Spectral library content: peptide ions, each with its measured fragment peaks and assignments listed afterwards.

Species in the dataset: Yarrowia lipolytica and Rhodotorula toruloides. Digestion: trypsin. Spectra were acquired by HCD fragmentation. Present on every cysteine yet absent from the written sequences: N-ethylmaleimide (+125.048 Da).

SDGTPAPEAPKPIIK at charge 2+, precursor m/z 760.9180
110.0715 = 11, 135.9066 = 9
136.0746 = 13, 147.1127 = 14 <y1>
163.2513 = 10, 169.0968 = 11 <internal PA>
175.1184 = 10, 178.3111 = 44
178.3305 = 27, 203.0671 = 10 <b2>
209.1622 = 11, 342.1598 = 14
343.1281 = 14 <b4-H2O>, 367.1975 = 15 <internal TPAP>
470.3357 = 18 <y4>, 496.8152 = 91 <y9 2+>
511.2212 = 16 <b6-H2O>, 532.3274 = 17 <y10 2+>
580.8602 = 67 <y11 2+>, 613.2747 = 16
645.4014 = 19, 695.4843 = 25 <y6>
743.4246 = 39, 800.9874 = 13
897.8729 = 15, 906.4073 = 33
992.6232 = 98 <y9>, 1019.4935 = 24
1050.6254 = 15, 1063.6763 = 16
1120.5422 = 41, 1160.7163 = 100 <y11>
1281.6787 = 15
Probability: 99%